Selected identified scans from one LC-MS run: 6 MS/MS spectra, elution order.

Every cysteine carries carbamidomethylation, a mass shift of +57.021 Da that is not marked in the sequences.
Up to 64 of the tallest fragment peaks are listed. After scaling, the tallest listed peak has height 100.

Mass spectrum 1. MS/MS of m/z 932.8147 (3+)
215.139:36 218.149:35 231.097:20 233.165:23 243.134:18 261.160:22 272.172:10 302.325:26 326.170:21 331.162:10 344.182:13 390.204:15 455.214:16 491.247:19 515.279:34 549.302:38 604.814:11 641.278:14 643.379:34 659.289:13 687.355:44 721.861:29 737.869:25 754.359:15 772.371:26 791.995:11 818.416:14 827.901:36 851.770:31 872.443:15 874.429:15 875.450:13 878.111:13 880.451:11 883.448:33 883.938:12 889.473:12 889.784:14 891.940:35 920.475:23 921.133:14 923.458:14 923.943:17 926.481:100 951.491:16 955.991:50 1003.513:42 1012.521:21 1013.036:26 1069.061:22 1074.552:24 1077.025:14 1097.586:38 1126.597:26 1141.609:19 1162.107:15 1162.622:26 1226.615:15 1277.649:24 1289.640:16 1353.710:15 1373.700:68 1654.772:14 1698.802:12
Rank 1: ELTEADLIKKPDSEEPKNDKPAEAK as its M+1 isotope - high
Matched intensity: 61% | Bond coverage: 16 of 24
Peak labels: 215.139 = a2 | 218.149 = y2 | 231.097 = int TE | 243.134 = b2 | 326.170 = b3-H2O | 344.182 = b3 | 455.214 = b4-H2O | 515.279 = y5 | 549.302 = y10²⁺ | 604.814 = y11-H2O²⁺ | 641.278 = b6-H2O | 643.379 = y6 | 659.289 = b6 | 721.861 = y13²⁺ | 754.359 = b7-H2O | 772.371 = b7 | 827.901 = y15²⁺ | 851.770 = y23³⁺ | 872.443 = y8 | 883.448 = y16-NH3²⁺ | 891.940 = y16²⁺ | 926.481 = parent-H2O³⁺ | 955.991 = y17²⁺ | 1003.513 = y18-H2O²⁺ | 1012.521 = y18²⁺ | 1069.061 = y19²⁺ | 1077.025 = b19²⁺ | 1097.586 = y10 | 1126.597 = y20²⁺ | 1162.107 = y21²⁺ | 1226.615 = y11 | 1289.640 = b23²⁺ | 1353.710 = b12 | 1654.772 = y15

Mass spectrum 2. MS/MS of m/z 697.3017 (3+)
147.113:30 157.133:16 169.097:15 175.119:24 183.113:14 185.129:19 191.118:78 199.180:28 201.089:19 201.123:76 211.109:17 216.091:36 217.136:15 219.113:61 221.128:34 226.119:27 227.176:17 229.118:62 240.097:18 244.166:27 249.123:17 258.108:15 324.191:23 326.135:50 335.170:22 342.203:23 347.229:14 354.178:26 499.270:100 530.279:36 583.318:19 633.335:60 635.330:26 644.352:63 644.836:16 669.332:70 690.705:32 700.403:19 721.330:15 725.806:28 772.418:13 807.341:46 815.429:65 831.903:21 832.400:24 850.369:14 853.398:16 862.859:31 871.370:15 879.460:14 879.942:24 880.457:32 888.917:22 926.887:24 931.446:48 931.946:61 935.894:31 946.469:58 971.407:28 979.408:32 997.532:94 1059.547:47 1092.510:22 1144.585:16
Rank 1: FAEQYNDEIEECREEK as its M+1 isotope - high
Matched intensity: 22% | Bond coverage: 10 of 15
Peak labels: 147.113 = y1 | 191.118 = a2 | 219.113 = b2 | 721.330 = y5 | 725.806 = y11²⁺ | 807.341 = y12²⁺ | 850.369 = y6 | 862.859 = y13-NH3²⁺ | 871.370 = y13²⁺ | 926.887 = y14-H2O²⁺ | 935.894 = y14²⁺ | 971.407 = y15²⁺ | 979.408 = y7 | 1092.510 = y8

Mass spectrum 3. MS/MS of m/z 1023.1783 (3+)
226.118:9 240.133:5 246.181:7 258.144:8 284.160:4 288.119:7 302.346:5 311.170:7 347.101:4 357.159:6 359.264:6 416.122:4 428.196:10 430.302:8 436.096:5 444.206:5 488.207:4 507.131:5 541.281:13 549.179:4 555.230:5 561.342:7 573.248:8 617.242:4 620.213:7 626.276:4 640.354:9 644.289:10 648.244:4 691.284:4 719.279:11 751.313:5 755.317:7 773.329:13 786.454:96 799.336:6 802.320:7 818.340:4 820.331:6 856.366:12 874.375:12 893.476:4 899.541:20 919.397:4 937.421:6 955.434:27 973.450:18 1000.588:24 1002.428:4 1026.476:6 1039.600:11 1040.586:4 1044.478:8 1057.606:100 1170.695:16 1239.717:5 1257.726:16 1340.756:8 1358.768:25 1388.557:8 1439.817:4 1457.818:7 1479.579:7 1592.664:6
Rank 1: GVTADEAETVACDCLVTSLGTLPQM[Oxidation]ALVK as its M+2 isotope - fairly high
Matched intensity: 30% | Bond coverage: 13 of 28
Peak labels: 240.133 = b3-H2O | 246.181 = y2 | 258.144 = b3 | 288.119 = int TAD | 311.170 = b4-H2O | 347.101 = int ACD | 359.264 = y3 | 430.302 = y4 | 436.096 = int CDC | 444.206 = b5 | 507.131 = int ACDC | 549.179 = int CDCL | 555.230 = b6-H2O | 573.248 = b6 | 626.276 = b7-H2O | 644.289 = b7 | 755.317 = b8-H2O | 773.329 = b8 | 856.366 = b9-H2O | 874.375 = b9 | 955.434 = b10-H2O | 973.450 = b10 | 1026.476 = b11-H2O | 1044.478 = b11 | 1479.579 = b14 | 1592.664 = b15

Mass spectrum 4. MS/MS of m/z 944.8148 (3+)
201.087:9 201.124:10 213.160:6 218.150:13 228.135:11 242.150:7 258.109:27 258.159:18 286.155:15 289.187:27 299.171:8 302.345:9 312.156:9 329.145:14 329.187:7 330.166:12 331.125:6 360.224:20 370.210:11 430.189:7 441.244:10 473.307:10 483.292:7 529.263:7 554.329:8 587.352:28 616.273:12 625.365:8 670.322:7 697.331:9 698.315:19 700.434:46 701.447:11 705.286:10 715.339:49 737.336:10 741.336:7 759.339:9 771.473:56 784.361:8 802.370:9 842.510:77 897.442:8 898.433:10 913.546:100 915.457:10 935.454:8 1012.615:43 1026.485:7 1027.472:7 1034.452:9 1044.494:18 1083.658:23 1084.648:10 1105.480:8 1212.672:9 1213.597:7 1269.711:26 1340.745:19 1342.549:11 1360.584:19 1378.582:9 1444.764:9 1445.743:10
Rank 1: WVSENVSLECSSIAGEAVAAAINLAAAK as its M+1 isotope - high
Matched intensity: 81% | Bond coverage: 20 of 27
Peak labels: 201.087 = int EA | 201.124 = y2-NH3 | 218.150 = y2 | 228.135 = int IN | 242.150 = int IAG | 258.109 = int AGE | 258.159 = a2 | 286.155 = b2 | 289.187 = y3 | 299.171 = int AIN | 312.156 = int SLE-H2O | 329.145 = int AGEA | 330.166 = int SLE | 331.125 = int SEN | 360.224 = y4 | 370.210 = int AAIN | 473.307 = y5 | 587.352 = y6 | 616.273 = b5 | 697.331 = b6-H2O | 698.315 = b6-NH3 | 700.434 = y7 | 715.339 = b6 | 771.473 = y8 | 784.361 = b7-H2O | 802.370 = b7 | 842.510 = y9 | 897.442 = b8-H2O | 898.433 = b8-NH3 | 913.546 = y10 | 915.457 = b8 | 1012.615 = y11 | 1026.485 = b9-H2O | 1027.472 = b9-NH3 | 1044.494 = b9 | 1083.658 = y12 | 1269.711 = y14 | 1340.745 = y15 | 1360.584 = b12-H2O | 1378.582 = b12

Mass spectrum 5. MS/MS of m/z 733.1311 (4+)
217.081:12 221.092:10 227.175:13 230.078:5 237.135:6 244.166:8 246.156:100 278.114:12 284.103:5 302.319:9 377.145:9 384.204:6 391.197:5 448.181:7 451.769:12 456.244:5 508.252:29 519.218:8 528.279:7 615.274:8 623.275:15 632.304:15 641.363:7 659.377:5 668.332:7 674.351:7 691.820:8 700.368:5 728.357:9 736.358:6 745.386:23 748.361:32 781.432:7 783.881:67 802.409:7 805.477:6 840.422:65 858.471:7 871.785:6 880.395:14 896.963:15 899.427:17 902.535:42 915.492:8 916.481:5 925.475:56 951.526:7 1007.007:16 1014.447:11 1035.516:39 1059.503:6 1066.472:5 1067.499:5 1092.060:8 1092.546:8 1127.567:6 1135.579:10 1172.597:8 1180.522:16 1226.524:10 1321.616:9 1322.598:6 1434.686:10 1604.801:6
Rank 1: LINDFAAIGYGLLAIRPDDYLDFDAR as its M+2 isotope - high
Matched intensity: 68% | Bond coverage: 19 of 25
Peak labels: 221.092 = int GY | 227.175 = b2 | 230.078 = int ND | 246.156 = y2 | 278.114 = int GYG | 377.145 = int NDF | 391.197 = int IGYG | 448.181 = int NDFA | 456.244 = b4 | 508.252 = y4 | 623.275 = y5 | 674.351 = b6 | 691.820 = y11²⁺ | 728.357 = b7-NH3 | 736.358 = y6 | 745.386 = b7 | 748.361 = y12²⁺ | 783.881 = y13²⁺ | 840.422 = y14²⁺ | 858.471 = b8 | 896.963 = y15²⁺ | 899.427 = y7 | 915.492 = b9 | 925.475 = y16²⁺ | 1007.007 = y17²⁺ | 1014.447 = y8 | 1035.516 = y18²⁺ | 1092.060 = y19²⁺ | 1127.567 = y20²⁺ | 1135.579 = b11 | 1226.524 = y10

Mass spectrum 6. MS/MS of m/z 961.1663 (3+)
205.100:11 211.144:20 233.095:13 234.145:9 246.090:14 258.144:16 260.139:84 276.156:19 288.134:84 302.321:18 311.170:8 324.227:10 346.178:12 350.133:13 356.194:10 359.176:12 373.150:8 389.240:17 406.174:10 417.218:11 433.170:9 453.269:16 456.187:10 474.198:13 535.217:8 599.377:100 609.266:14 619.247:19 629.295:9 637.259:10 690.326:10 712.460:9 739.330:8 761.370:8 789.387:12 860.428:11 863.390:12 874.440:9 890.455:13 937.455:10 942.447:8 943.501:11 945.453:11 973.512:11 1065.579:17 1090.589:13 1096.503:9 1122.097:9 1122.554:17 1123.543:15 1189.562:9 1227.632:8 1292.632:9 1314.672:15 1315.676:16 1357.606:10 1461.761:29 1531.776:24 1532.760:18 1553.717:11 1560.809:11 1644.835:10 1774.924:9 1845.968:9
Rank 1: TWEGYIGAGVATLVFSHFCAIPLIEK as its M+2 isotope - high
Matched intensity: 59% | Bond coverage: 16 of 25
Peak labels: 211.144 = int IP | 258.144 = y2-H2O | 260.139 = a2 | 276.156 = y2 | 288.134 = b2 | 324.227 = int IPL | 350.133 = int EGY | 373.150 = int WEG | 389.240 = y3 | 453.269 = int PLIE | 456.187 = b4-H2O | 474.198 = b4 | 599.377 = y5 | 609.266 = a5 | 619.247 = b5-H2O | 637.259 = b5 | 712.460 = y6 | 1065.579 = y20²⁺ | 1090.589 = y9 | 1122.097 = y21²⁺ | 1189.562 = b22²⁺ | 1227.632 = y10 | 1314.672 = y11 | 1315.676 = y11 isotope | 1461.761 = y12 | 1560.809 = y13 | 1774.924 = y15 | 1845.968 = y16

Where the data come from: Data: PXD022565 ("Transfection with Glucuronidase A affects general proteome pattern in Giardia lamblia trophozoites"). The biological material was derived from Giardia duodenalis assemblage B. Recorded for this sample: strain: WBC6; material: trophozoites; genotype: wild type (untransfected); medium: modified TYI-S-33. Digestion enzyme: trypsin. Acquisition details: instrument Q Exactive HF, fragmentation HCD.